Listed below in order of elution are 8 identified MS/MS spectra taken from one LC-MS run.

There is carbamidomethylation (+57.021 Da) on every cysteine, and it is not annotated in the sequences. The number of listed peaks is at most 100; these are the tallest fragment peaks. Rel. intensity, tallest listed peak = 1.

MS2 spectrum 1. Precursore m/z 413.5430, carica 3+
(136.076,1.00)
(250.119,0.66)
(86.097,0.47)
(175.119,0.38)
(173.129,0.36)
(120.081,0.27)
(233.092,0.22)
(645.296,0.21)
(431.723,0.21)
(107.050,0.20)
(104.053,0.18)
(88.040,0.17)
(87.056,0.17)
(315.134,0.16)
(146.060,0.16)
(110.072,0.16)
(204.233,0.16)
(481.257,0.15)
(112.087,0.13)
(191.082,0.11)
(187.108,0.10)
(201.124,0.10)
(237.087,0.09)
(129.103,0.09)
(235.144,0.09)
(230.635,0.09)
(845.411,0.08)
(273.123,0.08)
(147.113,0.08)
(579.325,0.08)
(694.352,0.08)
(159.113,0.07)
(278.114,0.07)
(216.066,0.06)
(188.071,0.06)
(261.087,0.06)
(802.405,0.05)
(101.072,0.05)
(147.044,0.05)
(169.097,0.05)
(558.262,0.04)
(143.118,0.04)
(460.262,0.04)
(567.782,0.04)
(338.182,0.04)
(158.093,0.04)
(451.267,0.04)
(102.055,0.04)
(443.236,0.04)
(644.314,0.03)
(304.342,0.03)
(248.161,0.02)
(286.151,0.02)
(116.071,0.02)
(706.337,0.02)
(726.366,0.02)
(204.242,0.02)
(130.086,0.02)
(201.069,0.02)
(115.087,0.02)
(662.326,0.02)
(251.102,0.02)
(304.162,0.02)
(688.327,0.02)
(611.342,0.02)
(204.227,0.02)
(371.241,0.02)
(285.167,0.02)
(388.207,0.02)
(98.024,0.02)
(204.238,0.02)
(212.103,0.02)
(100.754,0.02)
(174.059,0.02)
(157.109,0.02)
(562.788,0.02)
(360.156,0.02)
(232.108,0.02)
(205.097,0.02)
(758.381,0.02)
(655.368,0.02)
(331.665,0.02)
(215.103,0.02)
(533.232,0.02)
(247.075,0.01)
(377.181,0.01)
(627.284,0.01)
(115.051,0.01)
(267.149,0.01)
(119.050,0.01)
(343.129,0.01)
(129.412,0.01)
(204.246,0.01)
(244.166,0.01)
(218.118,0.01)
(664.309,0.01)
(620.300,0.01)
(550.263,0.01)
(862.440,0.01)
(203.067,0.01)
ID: NYVSLSDRER
Confidence: 0.99
PTMs: none
What each peak is: 86.097 -> imm. L/I; 87.056 -> a1; 88.040 -> imm. D; 102.055 -> imm. E; 112.087 -> imm. R-NH3; 136.076 -> imm. Y; 157.109 -> y1-H2O; 158.093 -> y1-NH3; 159.113 -> int. VS-CO; 169.097 -> int. VS-H2O; 173.129 -> int. SL-CO; 175.119 -> y1; 187.108 -> int. VS; 201.124 -> int. SL; 203.067 -> int. SD; 230.635 -> y3²⁺; 250.119 -> a2; 261.087 -> b2-NH3; 278.114 -> b2; 286.151 -> y2-H2O; 304.162 -> y2; 331.665 -> y5²⁺; 360.156 -> b3-NH3; 377.181 -> b3; 388.207 -> y6²⁺; 431.723 -> y7²⁺; 443.236 -> y3-NH3; 460.262 -> y3; 481.257 -> y8²⁺; 558.262 -> y4-NH3; 562.788 -> y9²⁺; 644.314 -> y5-H2O; 645.296 -> y5-NH3; 662.326 -> y5; 758.381 -> y6-NH3; 845.411 -> y7-NH3; 862.440 -> y7

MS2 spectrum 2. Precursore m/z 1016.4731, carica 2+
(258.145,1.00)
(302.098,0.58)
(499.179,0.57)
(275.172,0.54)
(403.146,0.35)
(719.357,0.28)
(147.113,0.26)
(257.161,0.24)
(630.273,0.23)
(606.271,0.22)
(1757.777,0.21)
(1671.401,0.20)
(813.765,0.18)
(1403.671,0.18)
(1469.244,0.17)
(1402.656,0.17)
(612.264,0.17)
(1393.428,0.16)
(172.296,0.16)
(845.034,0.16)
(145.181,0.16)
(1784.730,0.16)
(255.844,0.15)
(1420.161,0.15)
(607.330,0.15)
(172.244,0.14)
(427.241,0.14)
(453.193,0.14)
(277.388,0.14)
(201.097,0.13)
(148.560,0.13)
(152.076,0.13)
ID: [Acetyl]-SDGTNLEEKPAELSEDQK
Confidence: 0.90
PTMs: acetylation on the N-terminus
What each peak is: 147.113 -> y1; 257.161 -> y2-H2O; 258.145 -> y2-NH3; 275.172 -> y2; 302.098 -> b3; 403.146 -> b4; 499.179 -> b5-H2O; 606.271 -> y5; 612.264 -> b6-H2O; 630.273 -> b6; 719.357 -> y6; 1757.777 -> b16

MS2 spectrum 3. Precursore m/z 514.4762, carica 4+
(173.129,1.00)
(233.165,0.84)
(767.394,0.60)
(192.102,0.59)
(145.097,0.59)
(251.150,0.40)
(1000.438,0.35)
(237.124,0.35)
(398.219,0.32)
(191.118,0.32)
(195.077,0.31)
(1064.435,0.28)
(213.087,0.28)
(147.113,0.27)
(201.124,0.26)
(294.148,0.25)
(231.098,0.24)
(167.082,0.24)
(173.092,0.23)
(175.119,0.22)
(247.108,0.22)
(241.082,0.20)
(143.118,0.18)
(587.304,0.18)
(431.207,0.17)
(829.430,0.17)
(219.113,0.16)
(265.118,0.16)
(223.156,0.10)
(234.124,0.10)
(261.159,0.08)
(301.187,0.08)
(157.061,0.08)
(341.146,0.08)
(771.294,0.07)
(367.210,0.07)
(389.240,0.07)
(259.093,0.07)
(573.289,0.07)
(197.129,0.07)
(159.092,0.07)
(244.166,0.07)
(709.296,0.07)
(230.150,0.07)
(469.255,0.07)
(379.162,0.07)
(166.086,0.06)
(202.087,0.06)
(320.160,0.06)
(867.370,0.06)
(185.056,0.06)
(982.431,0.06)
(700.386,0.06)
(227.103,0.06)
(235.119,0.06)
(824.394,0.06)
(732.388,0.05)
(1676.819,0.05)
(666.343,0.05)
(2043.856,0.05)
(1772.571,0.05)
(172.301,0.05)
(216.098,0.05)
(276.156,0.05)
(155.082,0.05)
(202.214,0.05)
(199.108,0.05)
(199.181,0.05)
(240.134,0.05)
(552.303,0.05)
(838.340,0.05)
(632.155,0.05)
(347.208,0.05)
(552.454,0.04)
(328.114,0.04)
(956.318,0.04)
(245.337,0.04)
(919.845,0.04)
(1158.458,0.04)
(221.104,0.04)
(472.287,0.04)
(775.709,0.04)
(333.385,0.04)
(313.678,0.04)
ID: EEYTAFLHPEEYDHM[Oxidation]K
Confidence: 0.90
PTMs: oxidation on M15
What each peak is: 147.113 -> y1; 230.150 -> y2-CH4SO; 231.098 -> a2; 241.082 -> b2-H2O; 259.093 -> b2; 294.148 -> y2; 367.210 -> y3-CH4SO; 431.207 -> y3; 709.296 -> y5; 838.340 -> y6; 1000.438 -> y8-CH4SO; 1064.435 -> y8

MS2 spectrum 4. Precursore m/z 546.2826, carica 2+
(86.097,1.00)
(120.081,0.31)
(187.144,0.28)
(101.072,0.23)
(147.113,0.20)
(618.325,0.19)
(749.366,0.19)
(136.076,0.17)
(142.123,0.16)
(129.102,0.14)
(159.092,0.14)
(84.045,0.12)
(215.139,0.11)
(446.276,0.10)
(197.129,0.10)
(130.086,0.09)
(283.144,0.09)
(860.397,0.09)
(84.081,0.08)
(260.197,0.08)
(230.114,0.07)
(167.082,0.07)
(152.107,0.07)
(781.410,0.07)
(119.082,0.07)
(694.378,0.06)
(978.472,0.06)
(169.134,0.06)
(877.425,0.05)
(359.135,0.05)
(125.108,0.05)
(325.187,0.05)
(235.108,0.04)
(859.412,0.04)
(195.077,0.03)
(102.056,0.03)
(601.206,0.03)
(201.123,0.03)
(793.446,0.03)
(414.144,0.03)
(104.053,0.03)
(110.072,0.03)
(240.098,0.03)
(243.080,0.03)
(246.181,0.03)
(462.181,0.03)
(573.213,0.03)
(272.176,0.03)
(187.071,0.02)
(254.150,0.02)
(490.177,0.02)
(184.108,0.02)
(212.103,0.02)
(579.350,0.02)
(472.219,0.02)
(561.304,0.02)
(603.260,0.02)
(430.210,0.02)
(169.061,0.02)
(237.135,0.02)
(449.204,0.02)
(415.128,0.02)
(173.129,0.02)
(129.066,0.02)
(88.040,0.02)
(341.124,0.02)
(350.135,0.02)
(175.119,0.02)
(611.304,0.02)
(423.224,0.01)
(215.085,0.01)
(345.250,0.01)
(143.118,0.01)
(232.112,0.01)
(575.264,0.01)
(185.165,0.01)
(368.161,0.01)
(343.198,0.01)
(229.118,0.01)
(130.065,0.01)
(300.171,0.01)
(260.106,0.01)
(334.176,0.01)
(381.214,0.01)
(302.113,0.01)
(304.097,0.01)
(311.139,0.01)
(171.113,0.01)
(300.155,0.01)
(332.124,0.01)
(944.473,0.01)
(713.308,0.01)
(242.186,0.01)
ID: LTQMGDWLK
Confidence: 0.99
PTMs: none
What each peak is: 84.045 -> imm. Q-NH3; 84.081 -> imm. K-NH3; 86.097 -> imm. L/I; 88.040 -> imm. D; 101.072 -> imm. Q; 104.053 -> imm. M; 129.102 -> y1-H2O; 130.086 -> y1-NH3; 147.113 -> y1; 159.092 -> imm. W; 187.144 -> a2; 197.129 -> b2-H2O; 212.103 -> int. TQ-H2O; 215.139 -> b2; 230.114 -> int. TQ; 232.112 -> int. QM-CO; 242.186 -> y2-H2O; 260.106 -> int. QM; 260.197 -> y2; 272.176 -> int. WL-CO; 300.171 -> int. WL; 302.113 -> int. DW; 304.097 -> int. MGD; 325.187 -> b3-H2O; 343.198 -> b3; 359.135 -> int. GDW; 430.210 -> y7-H2O²⁺; 446.276 -> y3; 472.219 -> int. GDWL; 490.177 -> int. MGDW; 561.304 -> y4; 618.325 -> y5; 749.366 -> y6; 859.412 -> y7-H2O; 860.397 -> y7-NH3; 877.425 -> y7; 978.472 -> y8

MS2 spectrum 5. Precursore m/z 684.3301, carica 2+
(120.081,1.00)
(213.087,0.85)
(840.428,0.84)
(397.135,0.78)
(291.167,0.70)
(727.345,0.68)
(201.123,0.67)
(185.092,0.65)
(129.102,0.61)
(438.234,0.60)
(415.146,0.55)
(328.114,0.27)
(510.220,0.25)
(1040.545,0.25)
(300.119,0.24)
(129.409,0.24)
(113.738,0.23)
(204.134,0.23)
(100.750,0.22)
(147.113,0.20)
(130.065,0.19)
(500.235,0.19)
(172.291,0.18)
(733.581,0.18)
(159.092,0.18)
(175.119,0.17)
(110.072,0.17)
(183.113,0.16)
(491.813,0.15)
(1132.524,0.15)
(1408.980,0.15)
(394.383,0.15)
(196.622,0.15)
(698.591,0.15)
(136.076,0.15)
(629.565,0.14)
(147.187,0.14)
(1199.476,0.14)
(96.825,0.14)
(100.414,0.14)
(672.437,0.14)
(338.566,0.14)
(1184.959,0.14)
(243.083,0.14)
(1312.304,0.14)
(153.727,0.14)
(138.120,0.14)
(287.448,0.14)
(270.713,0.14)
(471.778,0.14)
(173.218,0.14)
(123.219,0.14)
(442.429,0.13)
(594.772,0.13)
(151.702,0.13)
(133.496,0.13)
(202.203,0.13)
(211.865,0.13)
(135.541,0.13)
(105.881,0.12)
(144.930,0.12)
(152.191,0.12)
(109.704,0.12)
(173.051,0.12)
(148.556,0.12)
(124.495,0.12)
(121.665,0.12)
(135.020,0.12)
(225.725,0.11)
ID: DPDSLLSAMFSGK
Confidence: 0.99
PTMs: none
What each peak is: 120.081 -> imm. F; 129.102 -> y1-H2O; 147.113 -> y1; 183.113 -> int. SL-H2O; 185.092 -> a2; 201.123 -> int. SL; 204.134 -> y2; 213.087 -> b2; 291.167 -> y3; 300.119 -> a3; 328.114 -> b3; 397.135 -> b4-H2O; 415.146 -> b4; 438.234 -> y4; 510.220 -> b5-H2O; 727.345 -> y7; 840.428 -> y8; 1040.545 -> y10

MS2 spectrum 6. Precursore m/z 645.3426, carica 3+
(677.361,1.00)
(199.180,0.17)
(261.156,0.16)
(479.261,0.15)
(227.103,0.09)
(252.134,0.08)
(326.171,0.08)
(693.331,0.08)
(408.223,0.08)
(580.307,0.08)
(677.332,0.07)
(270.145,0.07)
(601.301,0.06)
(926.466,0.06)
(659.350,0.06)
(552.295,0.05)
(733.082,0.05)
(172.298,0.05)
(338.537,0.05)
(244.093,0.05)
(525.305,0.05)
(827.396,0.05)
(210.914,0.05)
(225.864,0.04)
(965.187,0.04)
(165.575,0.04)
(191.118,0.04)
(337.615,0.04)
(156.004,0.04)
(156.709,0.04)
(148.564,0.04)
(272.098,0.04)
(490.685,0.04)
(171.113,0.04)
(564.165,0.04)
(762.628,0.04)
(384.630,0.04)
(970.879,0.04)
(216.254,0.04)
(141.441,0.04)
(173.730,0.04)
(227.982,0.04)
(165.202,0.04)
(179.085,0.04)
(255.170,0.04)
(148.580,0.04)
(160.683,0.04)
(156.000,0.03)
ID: LLQDMPEVFAIPTAFGGK
Confidence: 0.90
PTMs: none
What each peak is: 199.180 -> a2; 227.103 -> int. PE; 244.093 -> int. QD; 252.134 -> int. PTA-H2O; 261.156 -> y3; 270.145 -> int. PTA; 326.171 -> int. PEV; 408.223 -> y4; 479.261 -> y5; 580.307 -> y6; 601.301 -> b5; 659.350 -> y7-H2O; 677.361 -> y7; 827.396 -> b7; 926.466 -> b8

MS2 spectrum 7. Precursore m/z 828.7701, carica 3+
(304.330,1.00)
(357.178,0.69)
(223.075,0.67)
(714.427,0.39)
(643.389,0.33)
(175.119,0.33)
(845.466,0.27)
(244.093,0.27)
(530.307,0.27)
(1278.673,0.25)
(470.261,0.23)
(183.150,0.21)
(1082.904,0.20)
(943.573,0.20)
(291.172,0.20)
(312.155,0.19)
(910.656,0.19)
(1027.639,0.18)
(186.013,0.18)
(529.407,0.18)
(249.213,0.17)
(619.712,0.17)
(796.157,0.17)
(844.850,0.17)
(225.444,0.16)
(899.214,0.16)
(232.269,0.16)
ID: ENLIIEGPGNGIFGDLMAINIQR
Confidence: 0.90
PTMs: none
What each peak is: 175.119 -> y1; 244.093 -> b2; 357.178 -> b3; 470.261 -> b4; 530.307 -> y4; 643.389 -> y5; 714.427 -> y6; 845.466 -> y7

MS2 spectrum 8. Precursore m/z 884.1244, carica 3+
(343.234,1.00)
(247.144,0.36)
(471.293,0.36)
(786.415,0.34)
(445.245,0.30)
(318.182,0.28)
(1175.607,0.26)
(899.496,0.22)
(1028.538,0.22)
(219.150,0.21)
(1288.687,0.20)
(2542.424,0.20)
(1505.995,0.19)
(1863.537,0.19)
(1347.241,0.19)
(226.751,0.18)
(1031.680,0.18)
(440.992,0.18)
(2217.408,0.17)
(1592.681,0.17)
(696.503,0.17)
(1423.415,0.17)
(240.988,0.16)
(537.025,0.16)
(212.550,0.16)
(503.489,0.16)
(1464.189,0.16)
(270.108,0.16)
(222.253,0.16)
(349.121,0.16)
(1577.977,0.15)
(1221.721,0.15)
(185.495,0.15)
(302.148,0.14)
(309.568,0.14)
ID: VFAPTFVQGTEGQLFEIWEGAPVK
Confidence: 0.90
PTMs: none
What each peak is: 219.150 -> a2; 247.144 -> b2; 318.182 -> b3; 343.234 -> y3; 445.245 -> int. PTFV; 471.293 -> y5; 786.415 -> y7; 899.496 -> y8; 1028.538 -> y9; 1175.607 -> y10; 1288.687 -> y11

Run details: Enzyme: trypsin. What were the spectra measured on? Q Exactive.